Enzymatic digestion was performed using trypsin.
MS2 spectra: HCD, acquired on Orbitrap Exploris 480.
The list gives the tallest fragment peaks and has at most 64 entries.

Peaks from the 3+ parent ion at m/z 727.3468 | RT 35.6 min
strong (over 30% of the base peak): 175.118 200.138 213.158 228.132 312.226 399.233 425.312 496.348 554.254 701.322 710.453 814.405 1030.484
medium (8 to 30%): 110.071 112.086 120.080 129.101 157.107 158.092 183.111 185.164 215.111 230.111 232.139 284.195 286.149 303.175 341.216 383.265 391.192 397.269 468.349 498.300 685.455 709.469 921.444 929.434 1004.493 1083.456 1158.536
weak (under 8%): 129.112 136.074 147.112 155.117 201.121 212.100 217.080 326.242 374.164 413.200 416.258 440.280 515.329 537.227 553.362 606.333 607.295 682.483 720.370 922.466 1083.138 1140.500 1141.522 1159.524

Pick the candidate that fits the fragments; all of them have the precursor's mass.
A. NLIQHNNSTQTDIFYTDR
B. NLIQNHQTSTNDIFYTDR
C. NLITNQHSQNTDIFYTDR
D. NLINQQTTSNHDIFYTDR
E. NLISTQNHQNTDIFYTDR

A, which is NLIQHNNSTQTDIFYTDR.

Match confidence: 99%
Assigned peaks:
175.12  y1
200.14  a2
701.32  y5
1030.48  y8
554.25  y4
228.13  b2
814.41  y6
929.43  y7
158.09  y1-NH3
341.22  b3
391.19  y3
157.11  y1-H2O
110.07  Imm-H
1158.54  y9
112.09  Imm-R-NH3
921.44  b8
230.11  int(TQ)
120.08  Imm-F
1004.49  b9-H2O
720.37  b6
374.16  y3-NH3
136.07  Imm-Y
129.11  Imm-R
217.08  int(TD)
537.23  y4-NH3
212.10  int(TQ-H2O)
606.33  b5